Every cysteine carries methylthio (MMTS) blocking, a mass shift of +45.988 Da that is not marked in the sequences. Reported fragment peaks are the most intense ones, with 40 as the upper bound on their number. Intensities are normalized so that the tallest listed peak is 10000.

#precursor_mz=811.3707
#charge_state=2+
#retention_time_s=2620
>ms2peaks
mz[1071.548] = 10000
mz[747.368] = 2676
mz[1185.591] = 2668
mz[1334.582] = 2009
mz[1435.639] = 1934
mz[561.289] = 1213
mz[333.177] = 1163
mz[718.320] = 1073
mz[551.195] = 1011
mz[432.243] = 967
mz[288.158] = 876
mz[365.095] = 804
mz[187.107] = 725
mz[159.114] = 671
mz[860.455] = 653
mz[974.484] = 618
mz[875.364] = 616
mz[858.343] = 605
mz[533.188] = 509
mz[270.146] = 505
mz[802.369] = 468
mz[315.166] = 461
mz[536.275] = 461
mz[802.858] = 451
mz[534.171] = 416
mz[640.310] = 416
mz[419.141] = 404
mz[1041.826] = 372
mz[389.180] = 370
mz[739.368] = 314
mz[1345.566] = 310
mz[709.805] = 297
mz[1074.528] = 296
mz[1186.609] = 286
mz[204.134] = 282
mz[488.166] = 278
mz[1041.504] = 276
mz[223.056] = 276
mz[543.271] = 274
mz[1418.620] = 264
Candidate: SVTCNPNIWEVEGK (high, 99%)
Mods: only the fixed ones
Elemental formula: C69H108N18O23S2
Precursor mass error: -0.5 ppm
Matched intensity: 94%
Bonds covered: 11 of 13
Protein's organism: Trypanosoma brucei
Precursor neutral mass: 1620.727 Da
Stretches of unproven order: S1-V2, G13-K14
Peak annotations: a2 at 159.114; b2 at 187.107; y2 at 204.134; b3-H2O at 270.146; b3 at 288.158; y3-H2O at 315.166; y3 at 333.177; TCN internal at 365.095; b4-H2O at 419.141; y4 at 432.243; b5-H2O at 533.188; b5-NH3 at 534.171; y9^2 at 536.275; y5-H2O at 543.271; b5 at 551.195; y5 at 561.289; PNIWE internal at 640.310; y12-NH3^2 at 709.805; y12^2 at 718.320; PNIWEV internal at 739.368; y6 at 747.368; precursor-H2O^2 at 802.369; precursor-NH3^2 at 802.858; b8-NH3 at 858.343; y7 at 860.455; b8 at 875.364; y8 at 974.484; y9 at 1071.548; y10 at 1185.591; y10 isotope at 1186.609; y11 at 1334.582; b12 at 1418.620; y12 at 1435.639

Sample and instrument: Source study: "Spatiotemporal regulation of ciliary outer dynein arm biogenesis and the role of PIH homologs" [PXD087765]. Sample: Trypanosoma brucei. The digestion used trypsin. Note that the instrument was TripleTOF 5600.